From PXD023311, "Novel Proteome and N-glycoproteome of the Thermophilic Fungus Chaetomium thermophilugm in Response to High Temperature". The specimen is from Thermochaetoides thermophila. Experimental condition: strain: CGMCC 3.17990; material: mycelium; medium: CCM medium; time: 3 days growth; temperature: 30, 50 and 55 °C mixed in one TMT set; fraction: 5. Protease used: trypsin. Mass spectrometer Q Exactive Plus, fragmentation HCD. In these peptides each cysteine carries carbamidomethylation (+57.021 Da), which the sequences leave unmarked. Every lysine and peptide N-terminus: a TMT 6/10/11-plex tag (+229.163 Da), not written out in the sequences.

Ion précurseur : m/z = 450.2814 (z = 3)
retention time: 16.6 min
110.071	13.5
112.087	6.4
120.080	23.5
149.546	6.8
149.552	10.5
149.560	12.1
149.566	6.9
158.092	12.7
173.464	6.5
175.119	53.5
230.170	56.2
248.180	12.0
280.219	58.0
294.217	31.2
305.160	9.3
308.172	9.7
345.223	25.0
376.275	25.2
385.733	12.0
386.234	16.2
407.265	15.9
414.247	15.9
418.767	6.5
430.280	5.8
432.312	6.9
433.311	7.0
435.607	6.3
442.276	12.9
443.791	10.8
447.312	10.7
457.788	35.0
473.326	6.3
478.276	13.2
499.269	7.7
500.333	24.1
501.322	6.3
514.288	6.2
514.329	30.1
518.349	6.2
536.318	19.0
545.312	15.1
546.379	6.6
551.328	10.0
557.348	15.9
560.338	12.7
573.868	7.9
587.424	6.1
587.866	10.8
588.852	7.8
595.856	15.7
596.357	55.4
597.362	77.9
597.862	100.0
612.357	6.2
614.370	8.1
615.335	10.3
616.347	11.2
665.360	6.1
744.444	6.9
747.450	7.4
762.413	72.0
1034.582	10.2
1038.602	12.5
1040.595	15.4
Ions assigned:
ion	m/z
y1 +R	175.119
y4 +TLF	536.318
y5 +E	665.360
y6 +P	762.413
b1 +K	587.424
b1++	294.217
b3++ +PE	407.265
b4++ +T	457.788
b5++ +L	514.329
b6++ +F	587.866
y1-NH3	158.092
y2-NH3	305.160
immonium R-NH3	112.087
immonium F	120.080
whole tag	230.170
Candidates, best first:
1) KPETLFR (prob. 0.99)
Modifications: only the fixed ones
Calculated monoisotopic mass: 1347.8280 Da
Explained intensity: 33%
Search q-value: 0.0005
From protein: EngB-type G domain-containing protein (CTHT_0043600, G0S8V9)
Position in protein: 142-148
Species: Chaetomium thermophilum
Measured neutral mass: 1347.822 Da
Order not fixed by the main ion series: none